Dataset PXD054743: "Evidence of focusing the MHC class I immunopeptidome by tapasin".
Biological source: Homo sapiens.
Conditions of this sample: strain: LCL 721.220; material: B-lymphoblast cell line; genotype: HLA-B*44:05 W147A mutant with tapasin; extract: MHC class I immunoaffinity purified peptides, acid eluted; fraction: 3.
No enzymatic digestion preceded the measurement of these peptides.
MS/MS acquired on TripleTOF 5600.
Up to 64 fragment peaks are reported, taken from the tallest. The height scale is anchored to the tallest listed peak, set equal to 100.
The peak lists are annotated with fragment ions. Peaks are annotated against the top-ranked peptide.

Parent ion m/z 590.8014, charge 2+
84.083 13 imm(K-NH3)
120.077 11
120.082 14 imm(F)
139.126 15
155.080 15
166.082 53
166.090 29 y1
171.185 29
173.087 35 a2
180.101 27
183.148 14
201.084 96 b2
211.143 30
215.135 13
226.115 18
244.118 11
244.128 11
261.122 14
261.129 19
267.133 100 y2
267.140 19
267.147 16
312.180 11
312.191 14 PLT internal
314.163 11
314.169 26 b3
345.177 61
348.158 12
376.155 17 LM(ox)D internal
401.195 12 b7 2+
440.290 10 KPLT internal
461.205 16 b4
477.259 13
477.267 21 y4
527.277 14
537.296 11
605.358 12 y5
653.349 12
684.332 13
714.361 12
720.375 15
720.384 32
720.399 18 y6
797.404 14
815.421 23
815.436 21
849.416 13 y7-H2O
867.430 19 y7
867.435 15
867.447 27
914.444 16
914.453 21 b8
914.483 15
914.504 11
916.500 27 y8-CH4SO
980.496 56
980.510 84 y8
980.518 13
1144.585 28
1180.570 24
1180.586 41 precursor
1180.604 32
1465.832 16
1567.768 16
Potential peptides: {"AELM(ox)DKPLTF": "near certain"}
Modifications: oxidation on M4
Chemical formula: C53H85N11O17S
Calculated mass: 1179.5846 Da
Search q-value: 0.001
Source protein: Tubulinyl-Tyr carboxypeptidase 2 (VASH2, Q86V25)
Precursor neutral mass: 1179.588 Da